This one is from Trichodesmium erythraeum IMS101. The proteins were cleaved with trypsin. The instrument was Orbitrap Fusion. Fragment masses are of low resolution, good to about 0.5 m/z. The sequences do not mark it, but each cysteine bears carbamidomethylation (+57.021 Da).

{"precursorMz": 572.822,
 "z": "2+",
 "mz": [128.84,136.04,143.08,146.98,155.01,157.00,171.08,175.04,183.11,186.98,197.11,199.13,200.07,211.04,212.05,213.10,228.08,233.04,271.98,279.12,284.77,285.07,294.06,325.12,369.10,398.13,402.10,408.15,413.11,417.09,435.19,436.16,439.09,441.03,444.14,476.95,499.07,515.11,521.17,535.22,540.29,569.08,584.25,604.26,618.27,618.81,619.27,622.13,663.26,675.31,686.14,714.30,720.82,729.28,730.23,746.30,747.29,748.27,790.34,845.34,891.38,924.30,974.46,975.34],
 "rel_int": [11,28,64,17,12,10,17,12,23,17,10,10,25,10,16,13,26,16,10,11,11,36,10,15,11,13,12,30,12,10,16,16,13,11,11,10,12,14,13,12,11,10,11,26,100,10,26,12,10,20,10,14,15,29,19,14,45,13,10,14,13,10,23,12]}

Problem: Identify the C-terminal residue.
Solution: Lysine, K.

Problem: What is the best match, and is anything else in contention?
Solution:
1. AVNLEPLNFK, 99%

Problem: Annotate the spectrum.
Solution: 143.08 = a2+, 146.98 = y1+, 171.08 = b2+, 285.07 = b3+, 294.06 = y2+, 398.13 = b4+, 408.15 = y3+, 521.17 = y4+, 618.27 = y5+, 729.28 = y6-H2O+, 747.29 = y6+, 748.27 = y6+ isotope, 974.46 = y8+, 975.34 = y8+ isotope

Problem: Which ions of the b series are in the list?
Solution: b2, b3 and b4.

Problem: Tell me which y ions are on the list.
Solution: y1, y2, y3, y4, y5, y6 and y8.